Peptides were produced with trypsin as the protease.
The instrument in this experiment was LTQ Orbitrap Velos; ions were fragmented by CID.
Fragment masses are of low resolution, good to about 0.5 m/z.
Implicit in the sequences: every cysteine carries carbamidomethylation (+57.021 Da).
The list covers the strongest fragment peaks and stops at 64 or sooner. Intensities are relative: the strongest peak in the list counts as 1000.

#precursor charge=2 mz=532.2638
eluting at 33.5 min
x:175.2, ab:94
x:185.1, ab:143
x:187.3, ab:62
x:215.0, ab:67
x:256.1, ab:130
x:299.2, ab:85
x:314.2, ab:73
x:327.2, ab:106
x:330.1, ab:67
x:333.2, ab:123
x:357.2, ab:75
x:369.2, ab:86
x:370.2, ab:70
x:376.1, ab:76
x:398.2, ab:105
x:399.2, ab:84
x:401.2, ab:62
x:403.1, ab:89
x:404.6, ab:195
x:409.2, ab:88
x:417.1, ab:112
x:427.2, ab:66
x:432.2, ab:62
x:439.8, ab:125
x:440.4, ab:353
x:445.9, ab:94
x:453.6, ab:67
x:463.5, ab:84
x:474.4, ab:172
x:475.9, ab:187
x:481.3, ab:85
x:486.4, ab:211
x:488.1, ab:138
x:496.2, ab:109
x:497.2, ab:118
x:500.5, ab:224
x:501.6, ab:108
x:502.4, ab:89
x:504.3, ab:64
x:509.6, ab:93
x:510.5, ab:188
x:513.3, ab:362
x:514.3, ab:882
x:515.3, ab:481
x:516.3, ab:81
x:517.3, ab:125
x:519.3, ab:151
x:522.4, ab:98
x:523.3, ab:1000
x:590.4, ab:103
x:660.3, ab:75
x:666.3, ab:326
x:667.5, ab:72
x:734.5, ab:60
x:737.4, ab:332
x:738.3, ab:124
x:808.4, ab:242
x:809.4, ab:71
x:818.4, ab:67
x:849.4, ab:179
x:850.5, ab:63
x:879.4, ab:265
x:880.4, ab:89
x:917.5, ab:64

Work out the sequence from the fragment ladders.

In neutral form, the 2+ precursor at m/z 532.2638 has a mass of 1062.513 Da.

y series, reading in from the C-terminus, initial value water plus a proton (19.018):
y1 175.2: +156.2 = R
y3 333.2: +158.0 = a gap that fits A + S, or G + T (order open)
y? 519.3: +186.1 = a gap that fits W, or A + D, or E + G, or S + V (order open)
y? 666.3: +147.0 = perhaps F, or M(+15.99)
y? 737.4: +71.1 = A
y? 808.4: +71.0 = A
y? 879.4: +71.0 = A
Difference between MH+ and the last y ion: 184.1 = a gap that fits A + L/I, or P + S (order open)

b ladder from the N-terminus, baseline proton = 1.007:
b2 185.1: +184.1 = a gap that fits A + L/I, or P + S (order open)
b3 256.1: +71.0 = A
b4 327.2: +71.1 = A
b5 398.2: +71.0 = A
b7 660.3: +262.1 = a gap that fits D + F, or D + M(+15.99), or M + M, or V + Y (order open)

b 660.3 plus y 519.3 differs from the neutral mass plus two protons by 115.1 = D
b 660.3 plus y 333.2 differs from the neutral mass plus two protons by 71.0 = A

Together the steps give [gap 184.1]AAA[gap 147.0]DA[gap 158.0]R, with each open stretch written as its mass.

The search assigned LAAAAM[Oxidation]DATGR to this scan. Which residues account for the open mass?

LA accounts for the 184.1 gap (calc. 184.121).
M[Oxidation] accounts for the 147.0 gap (calc. 147.035).
TG accounts for the 158.0 gap (calc. 158.069).
The peptide's calculated mass is 1062.513 Da.

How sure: firm, 99%
Assignments:
m/z 175.2: y1
m/z 185.1: b2
m/z 215.0: y2-NH3
m/z 256.1: b3
m/z 299.2: a4
m/z 327.2: b4
m/z 333.2: y3
m/z 369.2: y7 2+
m/z 398.2: b5
m/z 440.4: y9 2+
m/z 475.9: y10 2+
m/z 519.3: y5
m/z 523.3: prec-H2O 2+
m/z 660.3: b7
m/z 666.3: y6
m/z 667.5: y6 iso1
m/z 737.4: y7
m/z 738.3: y7 iso1
m/z 808.4: y8
m/z 809.4: y8 iso1
m/z 879.4: y9
m/z 880.4: y9 iso1